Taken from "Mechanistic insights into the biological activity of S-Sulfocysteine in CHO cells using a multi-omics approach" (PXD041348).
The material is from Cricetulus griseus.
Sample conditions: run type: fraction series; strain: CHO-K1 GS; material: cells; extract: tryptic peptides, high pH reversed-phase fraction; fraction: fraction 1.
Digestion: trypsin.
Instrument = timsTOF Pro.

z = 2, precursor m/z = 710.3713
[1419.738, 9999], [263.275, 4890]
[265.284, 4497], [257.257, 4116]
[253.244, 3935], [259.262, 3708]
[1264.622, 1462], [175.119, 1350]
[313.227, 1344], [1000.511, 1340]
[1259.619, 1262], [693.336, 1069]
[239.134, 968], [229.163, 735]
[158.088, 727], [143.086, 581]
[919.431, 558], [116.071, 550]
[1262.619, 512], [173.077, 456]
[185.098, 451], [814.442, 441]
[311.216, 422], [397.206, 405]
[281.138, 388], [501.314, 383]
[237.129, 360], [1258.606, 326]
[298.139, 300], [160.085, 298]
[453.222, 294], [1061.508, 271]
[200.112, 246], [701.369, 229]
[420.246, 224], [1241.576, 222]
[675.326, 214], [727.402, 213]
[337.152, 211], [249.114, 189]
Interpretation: [TMTpro]-DGESPEAAALR
Match confidence: 90%
PTMs: a TMTpro tag on the N-terminus
Precursor error: -3.2 ppm
Share of listed intensity explained: 32%
Measured neutral mass: 1418.728 Da
Residues whose order the peaks leave open: G2-E3, P5-E6, A9-L10
Assigned peaks: 175.119 is y1 +R; 501.314 is y5; 727.402 is y7 +PE; 814.442 is y8 +S; 1000.511 is y10 +GE; 420.246 is b1 +[TMTpro]-D; 693.336 is b4 +GES; 919.431 is b6 +PE; 1061.508 is b8 +AA; 675.326 is b4-H2O; 701.369 is p-H2O++; 1419.738 is p